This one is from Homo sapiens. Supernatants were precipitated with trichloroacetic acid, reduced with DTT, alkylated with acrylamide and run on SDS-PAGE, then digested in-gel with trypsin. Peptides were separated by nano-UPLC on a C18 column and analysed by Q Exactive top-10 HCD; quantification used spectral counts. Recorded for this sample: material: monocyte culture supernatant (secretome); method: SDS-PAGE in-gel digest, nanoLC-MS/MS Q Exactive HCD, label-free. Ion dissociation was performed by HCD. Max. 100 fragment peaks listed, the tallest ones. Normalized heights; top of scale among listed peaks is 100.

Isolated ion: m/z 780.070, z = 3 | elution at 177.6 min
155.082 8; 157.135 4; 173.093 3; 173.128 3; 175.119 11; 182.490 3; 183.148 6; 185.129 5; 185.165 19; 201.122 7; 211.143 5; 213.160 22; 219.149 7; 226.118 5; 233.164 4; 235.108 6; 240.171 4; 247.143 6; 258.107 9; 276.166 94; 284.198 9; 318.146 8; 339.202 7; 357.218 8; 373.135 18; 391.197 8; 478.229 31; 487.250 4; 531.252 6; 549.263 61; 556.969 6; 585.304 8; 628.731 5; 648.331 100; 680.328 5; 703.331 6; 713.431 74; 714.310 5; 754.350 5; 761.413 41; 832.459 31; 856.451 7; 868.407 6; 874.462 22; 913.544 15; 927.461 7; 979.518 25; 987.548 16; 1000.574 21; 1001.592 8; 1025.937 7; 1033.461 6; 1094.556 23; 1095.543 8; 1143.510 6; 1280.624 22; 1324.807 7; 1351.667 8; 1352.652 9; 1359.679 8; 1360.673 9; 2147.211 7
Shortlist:
- VFN[+0.9840]GGTILAIAGEDFAIVASDTR | confident, 99%
Modifications: deamidation on N3
Molecular formula: C104H164N26O35
Monoisotopic mass: 2337.1852 Da
Intensity explained: 67%
Bonds covered: 14 of 22
From protein: Proteasome subunit beta type-1 (PSMB1, P20618)
Taxon: Homo sapiens
Marked peaks: 157.135 [int LA-CO], 175.119 [y1+], 185.129 [int LA], 185.165 [int IV-CO], 213.160 [int IV], 219.149 [a2+], 247.143 [b2+], 258.107 [int AGE], 276.166 [y2+], 284.198 [int AIV], 373.135 [int AGED], 391.197 [y3+], 478.229 [y4+], 531.252 [y5-H2O+], 549.263 [y5+], 648.331 [y6+], 761.413 [y7+], 832.459 [y8+], 856.451 [b9-H2O+], 874.462 [b9+], 979.518 [y9+], 987.548 [b10+], 1094.556 [y10+], 1280.624 [y12+], 1351.667 [y13+], 1359.679 [b14+], 1360.673 [b14+ M+1]